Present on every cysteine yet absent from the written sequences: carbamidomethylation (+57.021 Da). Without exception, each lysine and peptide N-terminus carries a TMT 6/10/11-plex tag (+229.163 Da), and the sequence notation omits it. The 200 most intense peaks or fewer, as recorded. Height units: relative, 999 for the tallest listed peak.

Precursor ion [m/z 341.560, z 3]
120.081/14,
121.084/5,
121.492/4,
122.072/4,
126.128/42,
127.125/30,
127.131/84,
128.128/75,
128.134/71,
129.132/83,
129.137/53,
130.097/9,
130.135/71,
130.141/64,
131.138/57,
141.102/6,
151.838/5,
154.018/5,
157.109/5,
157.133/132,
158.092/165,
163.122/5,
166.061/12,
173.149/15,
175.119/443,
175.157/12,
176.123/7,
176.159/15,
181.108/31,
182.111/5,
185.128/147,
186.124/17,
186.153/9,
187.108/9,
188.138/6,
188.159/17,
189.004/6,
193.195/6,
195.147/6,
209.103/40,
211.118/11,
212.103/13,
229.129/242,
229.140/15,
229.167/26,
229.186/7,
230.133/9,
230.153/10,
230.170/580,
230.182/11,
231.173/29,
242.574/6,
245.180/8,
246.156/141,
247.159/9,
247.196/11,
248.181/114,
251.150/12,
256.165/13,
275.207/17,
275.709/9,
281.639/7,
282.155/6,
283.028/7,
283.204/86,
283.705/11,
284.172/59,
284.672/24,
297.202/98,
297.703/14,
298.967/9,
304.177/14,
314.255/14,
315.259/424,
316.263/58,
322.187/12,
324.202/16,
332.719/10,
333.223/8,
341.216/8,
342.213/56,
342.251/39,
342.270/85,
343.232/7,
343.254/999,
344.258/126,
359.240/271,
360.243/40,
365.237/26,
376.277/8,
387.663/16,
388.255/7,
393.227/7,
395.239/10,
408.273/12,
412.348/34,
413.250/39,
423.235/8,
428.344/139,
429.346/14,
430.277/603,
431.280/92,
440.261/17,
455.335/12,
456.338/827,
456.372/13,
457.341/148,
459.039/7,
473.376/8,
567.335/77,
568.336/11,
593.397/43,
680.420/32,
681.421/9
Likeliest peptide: LLHAIAR (0.50) or ILHALAR (0.25) or LLHALAR (0.25)
Marked peaks under the best match: 175.119 y1, 246.156 y2, 359.240 y3, 430.277 y4, 567.335 y5, 284.172 y5^2, 680.420 y6, 343.254 b1, 456.338 b2, 593.397 b3, 297.202 b3^2, 332.719 b4^2, 157.109 y1-18, 158.092 y1-17, 229.129 y2-17, 413.250 y4-17, 315.259 a1, 428.344 a2, 157.133 int AI-28, 181.108 int HA-28, 185.128 int AI, 209.103 int HA, 251.150 int LH, 256.165 int AIA, 322.187 int LHA, 393.227 int HAIA, 230.170 tag ion, 126.128 reporter ion, 127.125 reporter ion, 127.131 reporter ion, 128.128 reporter ion, 128.134 reporter ion, 129.132 reporter ion, 129.137 reporter ion, 130.135 reporter ion, 130.141 reporter ion, 131.138 reporter ion, 176.123 y1 M+1, 182.111 int HA-28 M+1, 231.173 tag ion M+1, 247.159 y2 M+1, 284.672 y5^2 M+1, 297.703 b3^2 M+1, 316.263 a1 M+1, 333.223 b4^2 M+1, 344.258 b1 M+1, 360.243 y3 M+1, 429.346 a2 M+1, 431.280 y4 M+1, 457.341 b2 M+1, 568.336 y5 M+1, 681.421 y6 M+1

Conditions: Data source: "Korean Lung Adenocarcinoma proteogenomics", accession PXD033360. organism=Homo sapiens. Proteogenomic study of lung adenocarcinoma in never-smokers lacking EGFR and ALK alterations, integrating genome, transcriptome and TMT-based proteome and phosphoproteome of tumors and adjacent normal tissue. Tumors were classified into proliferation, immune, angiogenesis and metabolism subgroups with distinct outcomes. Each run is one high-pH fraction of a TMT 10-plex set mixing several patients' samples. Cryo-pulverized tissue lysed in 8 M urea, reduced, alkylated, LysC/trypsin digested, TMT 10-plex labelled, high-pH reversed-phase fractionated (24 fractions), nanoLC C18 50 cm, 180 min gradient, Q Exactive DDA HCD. Conditions of this sample: material: lung tissue; clinical group: never-smoker lung adenocarcinoma without EGFR or ALK alteration; extract: tryptic peptides, high-pH reversed-phase fraction, global proteome; fraction: 2. Proteins were cut into peptides with trypsin. Spectra were recorded on Q Exactive using HCD fragmentation.